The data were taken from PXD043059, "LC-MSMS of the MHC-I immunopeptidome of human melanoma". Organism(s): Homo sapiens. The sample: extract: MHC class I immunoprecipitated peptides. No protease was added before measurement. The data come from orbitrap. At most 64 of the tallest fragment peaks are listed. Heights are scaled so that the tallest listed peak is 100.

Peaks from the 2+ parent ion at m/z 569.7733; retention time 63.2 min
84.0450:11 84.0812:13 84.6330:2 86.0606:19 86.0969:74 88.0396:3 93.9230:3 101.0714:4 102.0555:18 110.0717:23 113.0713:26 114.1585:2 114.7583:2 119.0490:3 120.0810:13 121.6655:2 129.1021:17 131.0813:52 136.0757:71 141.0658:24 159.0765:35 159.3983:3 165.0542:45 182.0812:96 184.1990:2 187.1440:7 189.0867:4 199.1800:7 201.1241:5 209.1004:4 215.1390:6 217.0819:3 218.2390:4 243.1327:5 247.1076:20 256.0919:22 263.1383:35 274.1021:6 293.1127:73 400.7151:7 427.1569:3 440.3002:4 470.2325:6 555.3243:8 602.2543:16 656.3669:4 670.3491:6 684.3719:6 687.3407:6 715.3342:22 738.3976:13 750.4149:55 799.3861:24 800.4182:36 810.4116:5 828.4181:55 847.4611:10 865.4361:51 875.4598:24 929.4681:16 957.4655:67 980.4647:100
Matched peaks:
980.4647  y8
182.0812  y1
86.0969  L/I immonium
293.1127  y2-H2O
136.0757  Y immonium
957.4655  b9
828.4181  b8
750.4149  y6
131.0813  a2
865.4361  y7
159.0765  b2
141.0658  b2-H2O
256.0919  b3-H2O
715.3342  b7
102.0555  E immonium
602.2543  b6
929.4681  a9
84.0450  E-H2O immonium
470.2325  b9-H2O^2
687.3407  a7
215.1390  int LE-CO
274.1021  b3
810.4116  b8-H2O
243.1327  int LE
189.0867  int TD-CO
440.3002  int GRLL
88.0396  D immonium
217.0819  int TD
Assignment: GTDDGRLLEY
Estimated probability: 0.99
Molecular formula: C48H75N13O19 | Bonds covered: 7 of 9 | Source protein: Adipocyte plasma membrane-associated protein (APMAP, Q9HDC9) | Residues: 233-242 | Residues whose order the peaks leave open: G1-T2, G5-R6